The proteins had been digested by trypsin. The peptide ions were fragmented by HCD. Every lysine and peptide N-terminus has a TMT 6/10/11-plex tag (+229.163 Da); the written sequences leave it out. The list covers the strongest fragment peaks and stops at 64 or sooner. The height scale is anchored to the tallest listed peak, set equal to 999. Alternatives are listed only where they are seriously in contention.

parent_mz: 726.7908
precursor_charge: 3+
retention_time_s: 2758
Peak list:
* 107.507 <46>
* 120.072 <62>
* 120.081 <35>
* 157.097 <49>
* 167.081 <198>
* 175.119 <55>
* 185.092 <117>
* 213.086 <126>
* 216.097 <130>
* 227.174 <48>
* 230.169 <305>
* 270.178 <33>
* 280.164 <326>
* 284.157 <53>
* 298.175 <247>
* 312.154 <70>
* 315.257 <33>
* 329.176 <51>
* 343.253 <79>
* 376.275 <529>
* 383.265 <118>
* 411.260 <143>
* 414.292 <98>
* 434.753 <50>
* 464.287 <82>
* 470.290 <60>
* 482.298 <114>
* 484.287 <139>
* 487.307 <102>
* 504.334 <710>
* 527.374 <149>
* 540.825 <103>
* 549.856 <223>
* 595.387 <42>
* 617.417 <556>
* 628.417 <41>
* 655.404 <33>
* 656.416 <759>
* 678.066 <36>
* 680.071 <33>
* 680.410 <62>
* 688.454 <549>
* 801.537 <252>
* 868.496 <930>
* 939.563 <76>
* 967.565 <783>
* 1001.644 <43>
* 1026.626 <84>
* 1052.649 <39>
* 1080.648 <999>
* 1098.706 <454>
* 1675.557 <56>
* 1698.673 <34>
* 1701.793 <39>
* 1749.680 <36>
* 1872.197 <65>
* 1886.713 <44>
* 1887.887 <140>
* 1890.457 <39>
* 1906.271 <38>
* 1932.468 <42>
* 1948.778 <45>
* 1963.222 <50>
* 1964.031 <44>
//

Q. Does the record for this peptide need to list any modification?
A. None.

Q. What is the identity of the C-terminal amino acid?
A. That is lysine (K).

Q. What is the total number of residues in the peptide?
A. 16 residues long.

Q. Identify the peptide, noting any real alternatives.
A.
- LALEPDVIPSLLALQK (confidence 99%)

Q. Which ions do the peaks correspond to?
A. 157.097 is int PS-CO | 167.081 is int PS-H2O | 185.092 is int PS | 213.086 is int PD | 227.174 is int LL | 230.169 is whole tag | 280.164 is int IPS-H2O | 298.175 is int IPS | 312.154 is int PDV | 315.257 is a1 | 343.253 is b1 | 376.275 is y1 | 411.260 is int IPSL | 414.292 is b2 | 482.298 is int PSLLA | 487.307 is y2-NH3 | 504.334 is y2 | 527.374 is b3 | 549.856 is y8++ | 617.417 is y3 | 628.417 is a4 | 656.416 is b4 | 688.454 is y4 | 801.537 is y5 | 868.496 is b6 | 939.563 is a7 | 967.565 is b7 | 1001.644 is y7 | 1052.649 is a8 | 1080.648 is b8 | 1098.706 is y8

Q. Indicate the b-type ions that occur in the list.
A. b1, b2, b3, b4, b6, b7 and b8.

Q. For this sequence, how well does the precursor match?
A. Theoretical m/z = 726.7886, thus error = +3.0 ppm.

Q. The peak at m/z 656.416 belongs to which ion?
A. m/z 656.416 is identified as b4, representing the first 4 residues (LALE), charge 1+.

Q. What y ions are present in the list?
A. y1, y2, y3, y4, y5, y7 and y8.